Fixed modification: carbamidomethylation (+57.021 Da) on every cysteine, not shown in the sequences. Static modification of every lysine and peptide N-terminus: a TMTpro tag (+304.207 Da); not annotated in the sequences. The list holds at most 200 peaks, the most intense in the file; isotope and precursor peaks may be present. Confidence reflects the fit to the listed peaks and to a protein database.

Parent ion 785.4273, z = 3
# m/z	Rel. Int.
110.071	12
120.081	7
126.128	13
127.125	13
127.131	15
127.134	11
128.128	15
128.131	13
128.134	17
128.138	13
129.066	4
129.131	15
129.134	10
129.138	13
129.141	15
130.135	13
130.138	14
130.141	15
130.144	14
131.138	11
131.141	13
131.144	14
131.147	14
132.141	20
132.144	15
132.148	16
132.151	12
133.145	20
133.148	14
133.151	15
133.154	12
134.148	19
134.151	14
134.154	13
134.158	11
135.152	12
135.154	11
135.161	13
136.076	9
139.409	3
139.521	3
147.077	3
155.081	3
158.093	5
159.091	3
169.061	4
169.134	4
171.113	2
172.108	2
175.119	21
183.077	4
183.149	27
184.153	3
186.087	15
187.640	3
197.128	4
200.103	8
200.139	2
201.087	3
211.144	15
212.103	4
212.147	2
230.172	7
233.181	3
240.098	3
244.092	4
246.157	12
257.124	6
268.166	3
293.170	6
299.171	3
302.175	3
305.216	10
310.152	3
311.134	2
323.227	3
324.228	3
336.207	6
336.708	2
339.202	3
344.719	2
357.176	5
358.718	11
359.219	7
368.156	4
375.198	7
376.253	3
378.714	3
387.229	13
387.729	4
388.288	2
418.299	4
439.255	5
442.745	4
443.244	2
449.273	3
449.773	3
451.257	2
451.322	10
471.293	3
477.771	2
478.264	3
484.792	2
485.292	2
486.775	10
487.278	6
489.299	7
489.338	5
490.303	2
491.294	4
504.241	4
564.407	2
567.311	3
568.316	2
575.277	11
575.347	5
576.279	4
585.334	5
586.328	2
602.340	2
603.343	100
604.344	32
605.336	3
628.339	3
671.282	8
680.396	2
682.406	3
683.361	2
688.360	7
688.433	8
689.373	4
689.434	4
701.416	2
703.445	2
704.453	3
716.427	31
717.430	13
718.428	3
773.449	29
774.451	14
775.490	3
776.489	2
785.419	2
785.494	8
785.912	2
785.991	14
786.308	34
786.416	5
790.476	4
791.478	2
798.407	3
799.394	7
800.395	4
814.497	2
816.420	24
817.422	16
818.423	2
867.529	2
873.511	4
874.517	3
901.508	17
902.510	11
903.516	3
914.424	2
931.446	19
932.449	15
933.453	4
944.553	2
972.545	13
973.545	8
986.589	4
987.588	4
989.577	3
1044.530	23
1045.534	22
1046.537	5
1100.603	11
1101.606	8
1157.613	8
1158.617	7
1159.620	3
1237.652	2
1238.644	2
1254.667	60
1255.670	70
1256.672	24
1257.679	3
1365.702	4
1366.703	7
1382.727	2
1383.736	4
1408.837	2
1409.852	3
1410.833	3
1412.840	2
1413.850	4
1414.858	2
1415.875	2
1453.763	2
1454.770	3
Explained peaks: 175.119 y1, 246.157 y2, 375.198 y3, 504.241 y4, 575.277 y5, 688.360 y6, 816.420 y7, 931.446 y8, 1044.530 y9, 1157.613 y10, 1254.667 y11, 1382.727 y12, 1453.763 y13, 489.299 b2, 603.343 b3, 716.427 b4, 773.449 b5, 901.508 b6, 972.545 b7, 1100.603 b8, 158.093 y1-NH3, 798.407 y7-H2O, 799.394 y7-NH3, 914.424 y8-NH3, 1237.652 y11-NH3, 1365.702 y12-NH3, 683.361 y12-NH3++, 471.293 b2-H2O, 585.334 b3-H2O, 575.347 a3, 688.433 a4, 873.511 a6, 944.553 a7, 171.113 internal IG, 172.108 internal QA-CO, 183.077 internal AE-H2O, 183.149 internal PI-CO, 186.087 internal GQ, 200.103 internal QA, 201.087 internal AE, 211.144 internal PI, 244.092 internal DQ, 257.124 internal GQA, 299.171 internal IGQ, 324.228 internal PII, 339.202 internal QPI, 357.176 internal IDQ, 439.255 internal PIID, 567.311 internal PIIDQ, 680.396 internal PIIDQL, 305.216 cleaved tag, 126.128 tag reporter, 127.125 tag reporter, 127.131 tag reporter, 127.134 tag reporter, 128.128 tag reporter, 128.131 tag reporter, 128.134 tag reporter, 128.138 tag reporter, 129.131 tag reporter, 129.134 tag reporter, 129.138 tag reporter, 129.141 tag reporter, 130.135 tag reporter, 130.138 tag reporter, 130.141 tag reporter, 130.144 tag reporter, 131.138 tag reporter, 131.141 tag reporter, 131.144 tag reporter, 131.147 tag reporter, 132.141 tag reporter, 132.144 tag reporter, 132.148 tag reporter, 132.151 tag reporter, 133.145 tag reporter, 133.148 tag reporter, 133.151 tag reporter, 133.154 tag reporter, 134.148 tag reporter, 134.151 tag reporter, 134.154 tag reporter, 134.158 tag reporter, 135.152 tag reporter, 135.154 tag reporter, 135.161 tag reporter, 184.153 internal PI-CO 13C, 212.147 internal PI 13C, 490.303 b2 13C, 568.316 internal PIIDQ 13C, 576.279 y5 13C, 604.344 b3 13C, 689.434 a4 13C, 717.430 b4 13C, 718.428 b4 13C2, 774.451 b5 13C, 800.395 y7-NH3 13C, 817.422 y7 13C, 818.423 y7 13C2, 874.517 a6 13C, 902.510 b6 13C, 903.516 b6 13C2, 932.449 y8 13C, 933.453 y8 13C2, 973.545 b7 13C, 1045.534 y9 13C, 1046.537 y9 13C2, 1101.606 b8 13C, 1158.617 y10 13C, 1159.620 y10 13C2, 1255.670 y11 13C, 1256.672 y11 13C2, 1257.679 y11 13C3, 1366.703 y12-NH3 13C, 1454.770 y13 13C
Putative peptide: PSNIGQAQPIIDQLAEEAR - high, 99%
PTMs: only the fixed ones
Chemical formula: C95[13C]7H169N27[15N]2O34
Calculated mass: 2353.2562 Da
Precursor error: +1.6 ppm
Explained intensity: 79%
Cleavages seen: 17 of 18
Protein match: Poly(U)-binding-splicing factor PUF60 (PUF60, Q9UHX1)
Taxon: Homo sapiens
Measured neutral mass: 2353.260 Da
Order not fixed by the main ion series: P1-S2

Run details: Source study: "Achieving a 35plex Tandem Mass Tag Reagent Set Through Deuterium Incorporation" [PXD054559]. The sample material stems from Homo sapiens. Recorded for this sample: material: cells. Proteolytic enzyme: trypsin. The peptide ions were fragmented by HCD.